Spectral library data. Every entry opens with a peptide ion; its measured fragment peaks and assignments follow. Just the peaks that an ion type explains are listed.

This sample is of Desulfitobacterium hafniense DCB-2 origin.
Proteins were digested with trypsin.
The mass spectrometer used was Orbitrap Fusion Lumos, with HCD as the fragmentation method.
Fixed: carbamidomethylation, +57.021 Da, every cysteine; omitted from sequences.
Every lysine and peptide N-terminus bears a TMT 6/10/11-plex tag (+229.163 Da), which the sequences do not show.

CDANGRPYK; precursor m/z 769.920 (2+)
[
(230.173,1.00) cleaved tag
(636.399,0.85) y_3
(505.233,0.64) b_2
(761.405,0.58) p-NH3++
(1034.603,0.40) y_7
(886.412,0.31) b_6-NH3
(517.807,0.30) y_7++
(690.315,0.24) b_4
(362.210,0.23) a_1
(390.205,0.23) b_1
(376.280,0.23) y_1
(903.439,0.17) b_6
(1017.576,0.17) y_7-NH3
(946.541,0.16) y_6-NH3
(399.214,0.14) int(ANGR)
(576.271,0.12) b_3
(747.336,0.12) b_5
(1149.631,0.10) y_8
(849.523,0.10) y_5
(1132.603,0.09) y_8-NH3
(539.346,0.08) y_2
(112.088,0.07) imm R-NH3
(775.476,0.06) y_4-NH3
(548.279,0.06) a_3
]
Estimated probability: 99%